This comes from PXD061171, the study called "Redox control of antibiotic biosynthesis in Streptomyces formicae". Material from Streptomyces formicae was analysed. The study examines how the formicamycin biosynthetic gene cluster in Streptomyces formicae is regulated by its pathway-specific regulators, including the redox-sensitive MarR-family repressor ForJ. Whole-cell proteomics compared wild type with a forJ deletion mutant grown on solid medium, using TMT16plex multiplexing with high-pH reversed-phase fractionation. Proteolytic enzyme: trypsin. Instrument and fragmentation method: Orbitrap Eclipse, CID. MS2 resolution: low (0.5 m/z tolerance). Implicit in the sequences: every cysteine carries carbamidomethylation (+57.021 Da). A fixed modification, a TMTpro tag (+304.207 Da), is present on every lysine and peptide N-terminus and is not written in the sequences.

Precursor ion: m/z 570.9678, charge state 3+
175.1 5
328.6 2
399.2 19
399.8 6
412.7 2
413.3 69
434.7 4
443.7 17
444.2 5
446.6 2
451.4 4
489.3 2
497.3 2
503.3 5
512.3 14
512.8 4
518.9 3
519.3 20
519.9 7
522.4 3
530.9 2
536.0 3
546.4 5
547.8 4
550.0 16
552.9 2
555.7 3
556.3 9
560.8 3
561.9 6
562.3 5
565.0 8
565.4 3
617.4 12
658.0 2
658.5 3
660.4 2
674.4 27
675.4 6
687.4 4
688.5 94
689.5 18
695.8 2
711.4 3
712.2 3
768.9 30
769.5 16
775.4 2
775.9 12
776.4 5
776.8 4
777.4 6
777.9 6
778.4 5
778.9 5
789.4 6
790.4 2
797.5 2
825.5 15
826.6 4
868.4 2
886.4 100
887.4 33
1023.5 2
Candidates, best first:
1) ALGAAHPDTPWDR | 0.99
Mods: only the fixed ones | Formula: C70[13C]7H116N20[15N]2O22 | Precursor mass error: +0.3 ppm | Matched intensity: 72% | Neutral mass: 1709.882 Da | Residues whose order the peaks leave open: A1-L2, T9-W11
Peak identities:
| m/z | ion |
|---|---|
| 886.4 | y7 |
| 688.5 | b5 |
| 413.3 | b6++ |
| 887.4 | y7 isotope |
| 768.9 | b12++ |
| 674.4 | y5 |
| 519.3 | b8++ |
| 689.5 | b5 isotope |
| 443.7 | y7++ |
| 825.5 | b6 |
| 512.3 | y8++ |
| 617.4 | b4 |
| 556.3 | y4-NH3 |
| 565.0 | parent-H2O+++ |
| 789.4 | y6 |
| 675.4 | y5 isotope |
| 175.1 | y1 |
| 546.4 | b3 |
| 547.8 | y9++ |
| 826.6 | b6 isotope |
| 711.4 | b11++ |
| 1023.5 | y8 |
| 790.4 | y6 isotope |
| 489.3 | b2 |